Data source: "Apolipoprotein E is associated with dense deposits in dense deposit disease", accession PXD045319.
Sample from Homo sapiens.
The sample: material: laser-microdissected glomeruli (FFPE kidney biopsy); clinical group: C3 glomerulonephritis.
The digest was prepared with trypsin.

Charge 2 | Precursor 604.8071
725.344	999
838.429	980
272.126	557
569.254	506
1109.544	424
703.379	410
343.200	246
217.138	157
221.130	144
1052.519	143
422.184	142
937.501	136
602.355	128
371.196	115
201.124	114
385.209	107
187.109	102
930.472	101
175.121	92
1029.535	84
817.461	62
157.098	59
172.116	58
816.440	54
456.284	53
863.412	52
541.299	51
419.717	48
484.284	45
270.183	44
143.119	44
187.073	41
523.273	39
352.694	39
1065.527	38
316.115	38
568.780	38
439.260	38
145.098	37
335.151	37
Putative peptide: VGDVLK(+27.99)FSC(+57.02)R - strong, 90%
Mods: formylation on K6 and carbamidomethylation on C9
Formula: C52H85N15O16S
Calculated mass: 1207.6019 Da
Error: -1.9 ppm
Share of listed intensity explained: 72%
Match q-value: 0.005
Source protein: Complement factor H-related protein 5 (CFHR5, Q9BXR6)
Residues: 167-176
Protein's organism: Homo sapiens
Observed mass: 1207.600 Da
Order not fixed by the main ion series: none
Fragment matches: 175.12 y1 | 335.15 y2 | 422.18 y3 | 569.25 y4 | 725.34 y5 | 838.43 y6 | 419.72 y6^2+ | 937.50 y7 | 1052.52 y8 | 1109.54 y9 | 157.10 b2 | 272.13 b3 | 371.20 b4 | 484.28 b5 | 343.20 a4 | 456.28 a5 | 270.18 internal-LK(+27.99) | 385.21 internal-GDVL